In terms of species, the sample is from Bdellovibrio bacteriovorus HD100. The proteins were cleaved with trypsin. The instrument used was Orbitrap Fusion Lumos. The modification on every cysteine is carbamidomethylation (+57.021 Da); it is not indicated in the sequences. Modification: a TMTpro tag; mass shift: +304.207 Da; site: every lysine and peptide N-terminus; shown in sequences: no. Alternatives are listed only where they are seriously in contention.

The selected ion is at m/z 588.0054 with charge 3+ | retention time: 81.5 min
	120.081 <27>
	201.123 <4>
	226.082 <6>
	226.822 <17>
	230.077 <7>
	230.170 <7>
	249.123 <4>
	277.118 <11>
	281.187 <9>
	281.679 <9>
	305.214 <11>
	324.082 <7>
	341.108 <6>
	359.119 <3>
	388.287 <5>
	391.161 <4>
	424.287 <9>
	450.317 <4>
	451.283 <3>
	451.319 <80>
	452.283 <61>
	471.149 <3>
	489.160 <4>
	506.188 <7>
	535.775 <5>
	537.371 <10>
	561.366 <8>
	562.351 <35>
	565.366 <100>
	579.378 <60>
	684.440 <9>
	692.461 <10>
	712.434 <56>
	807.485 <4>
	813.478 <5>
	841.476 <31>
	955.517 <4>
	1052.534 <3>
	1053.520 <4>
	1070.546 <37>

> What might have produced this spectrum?
FIFENDLQK
Confidence in the match: 99%
Close rivals: none

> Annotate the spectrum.
120.081 -> Imm-F, 230.077 -> int. ND, 249.123 -> int. FE-CO, 277.118 -> int. FE, 281.679 -> y2-NH3++, 305.214 -> tag ion, 341.108 -> int. END-H2O, 359.119 -> int. END, 391.161 -> int. FEN, 424.287 -> a1, 451.319 -> y1, 452.283 -> b1, 506.188 -> int. FEND, 537.371 -> a2, 561.366 -> y2-H2O, 562.351 -> y2-NH3, 565.366 -> b2, 579.378 -> y2, 684.440 -> a3, 692.461 -> y3, 712.434 -> b3, 807.485 -> y4, 813.478 -> a4, 841.476 -> b4, 955.517 -> b5, 1052.534 -> b6-H2O, 1053.520 -> b6-NH3, 1070.546 -> b6